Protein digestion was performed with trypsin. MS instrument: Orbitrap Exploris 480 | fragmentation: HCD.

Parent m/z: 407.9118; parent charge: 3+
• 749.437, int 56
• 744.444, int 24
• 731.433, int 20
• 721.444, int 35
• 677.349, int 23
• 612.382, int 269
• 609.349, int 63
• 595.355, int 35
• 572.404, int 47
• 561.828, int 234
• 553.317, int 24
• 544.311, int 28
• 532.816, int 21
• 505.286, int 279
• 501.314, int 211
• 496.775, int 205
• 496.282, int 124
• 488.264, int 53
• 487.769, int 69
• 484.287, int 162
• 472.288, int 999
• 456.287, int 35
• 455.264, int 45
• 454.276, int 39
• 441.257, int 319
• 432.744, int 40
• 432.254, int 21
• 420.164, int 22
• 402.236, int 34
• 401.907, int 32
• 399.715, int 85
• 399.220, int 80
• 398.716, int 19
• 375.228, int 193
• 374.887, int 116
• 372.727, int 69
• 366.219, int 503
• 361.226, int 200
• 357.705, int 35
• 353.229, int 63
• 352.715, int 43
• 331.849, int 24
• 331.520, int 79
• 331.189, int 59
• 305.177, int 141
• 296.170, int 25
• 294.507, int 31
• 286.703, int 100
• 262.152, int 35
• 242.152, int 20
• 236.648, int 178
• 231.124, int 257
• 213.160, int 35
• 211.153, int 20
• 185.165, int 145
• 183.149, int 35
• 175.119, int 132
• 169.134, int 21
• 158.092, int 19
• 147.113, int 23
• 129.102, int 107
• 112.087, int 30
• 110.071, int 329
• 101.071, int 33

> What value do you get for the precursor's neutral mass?
By the relation M = (m/z − 1.00728) × 3, M is 1220.714 Da.

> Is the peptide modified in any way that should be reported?
No, nothing to report.

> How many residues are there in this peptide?
Its length is 10 residues.

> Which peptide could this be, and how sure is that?
#1 VLQHGDKIRR [0.95]

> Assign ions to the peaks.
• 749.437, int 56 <unknown>
• 744.444, int 24 <y6>
• 731.433, int 20 <unknown>
• 721.444, int 35 <unknown>
• 677.349, int 23 <unknown>
• 612.382, int 269 <unknown>
• 609.349, int 63 <unknown>
• 595.355, int 35 <unknown>
• 572.404, int 47 <y4>
• 561.828, int 234 <y9²⁺>
• 553.317, int 24 <y9-NH3²⁺>
• 544.311, int 28 <unknown>
• 532.816, int 21 <unknown>
• 505.286, int 279 <y8²⁺>
• 501.314, int 211 <unknown>
• 496.775, int 205 <y8-NH3²⁺>
• 496.282, int 124 <y8-H2O²⁺>
• 488.264, int 53 <unknown>
• 487.769, int 69 <unknown>
• 484.287, int 162 <unknown>
• 472.288, int 999 <unknown>
• 456.287, int 35 <unknown>
• 455.264, int 45 <unknown>
• 454.276, int 39 <unknown>
• 441.257, int 319 <y7²⁺>
• 432.744, int 40 <y7-NH3²⁺>
• 432.254, int 21 <y7-H2O²⁺>
• 420.164, int 22 <unknown>
• 402.236, int 34 <precursor-NH3³⁺>
• 401.907, int 32 <precursor-H2O³⁺>
• 399.715, int 85 <unknown>
• 399.220, int 80 <unknown>
• 398.716, int 19 <unknown>
• 375.228, int 193 <unknown>
• 374.887, int 116 <y9³⁺>
• 372.727, int 69 <y6²⁺>
• 366.219, int 503 <unknown>
• 361.226, int 200 <unknown>
• 357.705, int 35 <unknown>
• 353.229, int 63 <unknown>
• 352.715, int 43 <unknown>
• 331.849, int 24 <unknown>
• 331.520, int 79 <unknown>
• 331.189, int 59 <unknown>
• 305.177, int 141 <unknown>
• 296.170, int 25 <unknown>
• 294.507, int 31 <y7³⁺>
• 286.703, int 100 <y4²⁺>
• 262.152, int 35 <unknown>
• 242.152, int 20 <unknown>
• 236.648, int 178 <unknown>
• 231.124, int 257 <unknown>
• 213.160, int 35 <b2>
• 211.153, int 20 <unknown>
• 185.165, int 145 <a2>
• 183.149, int 35 <unknown>
• 175.119, int 132 <y1>
• 169.134, int 21 <unknown>
• 158.092, int 19 <y1-NH3>
• 147.113, int 23 <unknown>
• 129.102, int 107 <unknown>
• 112.087, int 30 <Imm-R-NH3>
• 110.071, int 329 <Imm-H>
• 101.071, int 33 <Imm-Q>
Further peaks fit a co-eluting peptide: RVVEKHPLSR (3+, m/z 407.58): 262.15 = y2, 472.29 = y4, 484.29 = b4, 609.35 = y5, 612.38 = b5, 749.44 = b6